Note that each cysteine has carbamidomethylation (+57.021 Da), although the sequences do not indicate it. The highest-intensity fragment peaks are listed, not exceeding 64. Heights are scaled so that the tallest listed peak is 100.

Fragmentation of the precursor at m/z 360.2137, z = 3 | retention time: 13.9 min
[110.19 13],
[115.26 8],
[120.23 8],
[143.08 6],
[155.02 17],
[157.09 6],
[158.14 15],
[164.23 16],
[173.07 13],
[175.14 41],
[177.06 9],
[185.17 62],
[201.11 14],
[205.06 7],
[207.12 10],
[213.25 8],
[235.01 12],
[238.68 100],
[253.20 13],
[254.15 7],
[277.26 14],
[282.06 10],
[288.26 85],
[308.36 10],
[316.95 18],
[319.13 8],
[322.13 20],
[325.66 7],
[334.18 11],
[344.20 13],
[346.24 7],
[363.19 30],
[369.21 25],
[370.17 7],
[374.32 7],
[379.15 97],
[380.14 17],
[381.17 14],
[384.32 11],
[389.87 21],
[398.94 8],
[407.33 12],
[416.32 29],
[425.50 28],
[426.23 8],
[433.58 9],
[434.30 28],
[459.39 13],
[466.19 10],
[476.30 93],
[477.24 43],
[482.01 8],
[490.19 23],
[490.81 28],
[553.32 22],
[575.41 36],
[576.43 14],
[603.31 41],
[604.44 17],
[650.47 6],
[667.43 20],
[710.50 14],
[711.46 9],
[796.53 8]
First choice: VIRPHPGFR
P(correct): 0.99
Precursor mass error: -0.3 ppm
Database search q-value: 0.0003
Protein's organism: Methylorubrum extorquens
Measured neutral mass: 1077.619 Da
Order not shown by the fragments: none
Annotated peaks:
120.23 immonium F
157.09 y1-H2O
175.14 y1
185.17 a2 or b3²⁺
205.06 y5³⁺
213.25 b2
238.68 y4²⁺
322.13 y2
369.21 b3
379.15 y3
380.14 y3+i
466.19 b4
476.30 y4
490.19 y8²⁺
603.31 b5
604.44 b5+i

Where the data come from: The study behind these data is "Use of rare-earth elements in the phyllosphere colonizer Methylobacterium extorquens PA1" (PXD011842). The sample analysed here came from Methylorubrum extorquens PA1. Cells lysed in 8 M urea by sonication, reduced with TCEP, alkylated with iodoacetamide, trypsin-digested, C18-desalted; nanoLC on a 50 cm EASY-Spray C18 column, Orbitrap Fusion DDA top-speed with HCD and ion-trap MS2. Sample details: strain: PA1; material: bacterial cells. Proteolysis was carried out with trypsin. Data were collected with HCD fragmentation on Orbitrap Fusion. Fragment masses are of low resolution, good to about 0.5 m/z.